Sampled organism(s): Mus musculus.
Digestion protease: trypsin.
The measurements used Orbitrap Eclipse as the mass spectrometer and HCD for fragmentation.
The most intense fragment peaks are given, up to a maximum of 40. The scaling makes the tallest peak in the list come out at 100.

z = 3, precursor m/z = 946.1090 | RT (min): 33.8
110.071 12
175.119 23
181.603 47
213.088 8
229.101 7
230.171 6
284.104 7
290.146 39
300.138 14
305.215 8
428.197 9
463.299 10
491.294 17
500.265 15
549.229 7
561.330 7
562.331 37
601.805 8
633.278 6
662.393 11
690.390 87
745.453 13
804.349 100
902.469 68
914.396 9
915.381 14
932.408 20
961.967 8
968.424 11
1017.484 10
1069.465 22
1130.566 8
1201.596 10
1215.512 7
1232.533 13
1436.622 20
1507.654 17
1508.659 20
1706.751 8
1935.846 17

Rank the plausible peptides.
(tmtpro)-WAQPDPMAQAGFYHQPASSGDDR [very strong, 99%]

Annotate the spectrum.
175.119 [y1], 290.146 [y2], 549.229 [y5], 804.349 [y8], 932.408 [y9], 1069.465 [y10], 1232.533 [y11], 1436.622 [y13], 1507.654 [y14], 1706.751 [y16], 491.294 [b1], 562.331 [b2], 690.390 [b3], 902.469 [b5], 1130.566 [b7], 1201.596 [b8], 914.396 [y9-H2O], 915.381 [y9-NH3], 1215.512 [y11-NH3], 463.299 [a1], 662.393 [a3], 213.088 [internal-PD], 229.101 [internal-PM], 300.138 [internal-PMA], 428.197 [internal-PMAQ], 110.071 [imm H], 305.215 [intact tag], 1508.659 [y14 13C]

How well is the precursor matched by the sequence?
Error +2.0 ppm vs. calculated m/z 946.1071.

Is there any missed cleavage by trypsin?
No missed cleavages.

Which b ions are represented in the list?
b1, b2, b3, b5, b7 and b8.